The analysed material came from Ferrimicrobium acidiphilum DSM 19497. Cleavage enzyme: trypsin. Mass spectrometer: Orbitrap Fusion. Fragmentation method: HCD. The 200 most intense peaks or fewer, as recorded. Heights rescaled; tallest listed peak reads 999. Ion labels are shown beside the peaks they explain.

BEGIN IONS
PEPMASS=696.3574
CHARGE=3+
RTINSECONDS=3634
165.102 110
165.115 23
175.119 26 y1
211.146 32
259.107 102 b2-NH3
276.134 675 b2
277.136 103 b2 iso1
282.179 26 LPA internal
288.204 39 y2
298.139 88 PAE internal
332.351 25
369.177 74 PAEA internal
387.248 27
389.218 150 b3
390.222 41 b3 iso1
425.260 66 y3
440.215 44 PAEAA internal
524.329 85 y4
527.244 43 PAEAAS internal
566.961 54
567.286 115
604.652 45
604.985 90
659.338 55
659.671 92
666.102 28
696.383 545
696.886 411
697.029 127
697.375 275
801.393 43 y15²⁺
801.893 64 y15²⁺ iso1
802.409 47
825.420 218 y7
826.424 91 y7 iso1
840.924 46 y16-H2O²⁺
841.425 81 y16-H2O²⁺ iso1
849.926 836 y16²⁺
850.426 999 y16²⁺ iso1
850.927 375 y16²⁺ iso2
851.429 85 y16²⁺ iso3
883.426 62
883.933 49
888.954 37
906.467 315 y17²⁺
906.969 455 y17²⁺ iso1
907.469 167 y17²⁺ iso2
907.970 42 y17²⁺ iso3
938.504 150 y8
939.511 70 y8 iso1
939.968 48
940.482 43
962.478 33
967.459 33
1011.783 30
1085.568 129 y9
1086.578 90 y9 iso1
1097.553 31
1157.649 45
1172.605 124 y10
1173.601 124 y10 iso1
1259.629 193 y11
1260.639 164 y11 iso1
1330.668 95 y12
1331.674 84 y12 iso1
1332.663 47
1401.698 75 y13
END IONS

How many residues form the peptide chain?
Its length is 19 residues.

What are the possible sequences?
{"FQLPAEAASSFLEGDVHLR": "99%"}